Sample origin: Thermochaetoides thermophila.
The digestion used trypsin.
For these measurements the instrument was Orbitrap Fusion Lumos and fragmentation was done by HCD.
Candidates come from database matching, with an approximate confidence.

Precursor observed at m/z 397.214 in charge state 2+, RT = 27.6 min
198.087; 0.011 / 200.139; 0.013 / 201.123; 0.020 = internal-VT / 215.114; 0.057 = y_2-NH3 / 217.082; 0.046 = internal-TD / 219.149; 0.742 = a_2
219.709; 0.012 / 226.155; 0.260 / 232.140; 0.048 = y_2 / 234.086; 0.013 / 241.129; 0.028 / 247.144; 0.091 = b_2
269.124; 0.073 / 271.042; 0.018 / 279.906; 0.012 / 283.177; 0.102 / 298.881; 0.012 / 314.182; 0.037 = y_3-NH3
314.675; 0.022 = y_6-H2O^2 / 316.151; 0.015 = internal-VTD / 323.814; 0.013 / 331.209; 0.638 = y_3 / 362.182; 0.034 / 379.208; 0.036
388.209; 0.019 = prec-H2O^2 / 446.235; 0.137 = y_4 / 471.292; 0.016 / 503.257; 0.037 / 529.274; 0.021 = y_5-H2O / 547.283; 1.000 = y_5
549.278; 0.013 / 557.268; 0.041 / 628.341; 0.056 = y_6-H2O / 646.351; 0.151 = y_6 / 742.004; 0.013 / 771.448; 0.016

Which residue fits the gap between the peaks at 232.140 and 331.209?
It works out to 99.069, which fits valine (V) (residue mass 99.068).

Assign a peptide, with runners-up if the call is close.
FVTDVGR
Confidence: 0.99

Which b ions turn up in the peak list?
b2.

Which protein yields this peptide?
Nucleoporin NUP188 (NUP188, G0SFH5, Chaetomium thermophilum), residues 690 to 696.

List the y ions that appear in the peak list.
y2, y3, y4, y5 and y6.

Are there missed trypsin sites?
Missed sites: 0.